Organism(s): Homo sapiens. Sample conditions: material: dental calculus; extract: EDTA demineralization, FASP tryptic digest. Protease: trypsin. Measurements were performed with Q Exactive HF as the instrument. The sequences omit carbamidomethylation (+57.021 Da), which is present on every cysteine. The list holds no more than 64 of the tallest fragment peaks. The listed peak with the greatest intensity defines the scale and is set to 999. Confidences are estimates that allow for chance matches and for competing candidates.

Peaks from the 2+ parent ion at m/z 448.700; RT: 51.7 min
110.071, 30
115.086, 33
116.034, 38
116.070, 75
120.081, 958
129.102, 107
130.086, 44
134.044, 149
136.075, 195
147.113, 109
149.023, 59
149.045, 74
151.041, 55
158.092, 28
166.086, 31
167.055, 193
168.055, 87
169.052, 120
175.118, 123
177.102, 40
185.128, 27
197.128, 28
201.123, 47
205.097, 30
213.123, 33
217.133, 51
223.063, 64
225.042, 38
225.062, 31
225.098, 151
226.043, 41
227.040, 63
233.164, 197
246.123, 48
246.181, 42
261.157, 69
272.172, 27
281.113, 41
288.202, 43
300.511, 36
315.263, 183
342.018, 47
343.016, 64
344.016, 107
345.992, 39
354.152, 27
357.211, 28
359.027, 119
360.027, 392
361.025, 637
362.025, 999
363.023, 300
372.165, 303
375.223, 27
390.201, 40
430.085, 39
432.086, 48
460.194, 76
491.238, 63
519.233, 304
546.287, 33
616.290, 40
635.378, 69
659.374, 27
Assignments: 134.044 y1+; 281.113 y2+; 225.098 b2+; 372.165 b3+; 519.233 b4+; 616.290 b5+; 116.034 y1-H2O+; 354.152 b3-H2O+; 491.238 a4+; 110.071 imm. H; 120.081 imm. F
Top candidate: SHFFPFD - very likely
Chemical formula: C45H53N9O11; Theoretical neutral mass: 895.3865 Da; Backbone bonds with an ion: 5 of 6; Protein: Asporin (ASPN, Q9BXN1); Location: 64-70; Stretches of unproven order: S1-H2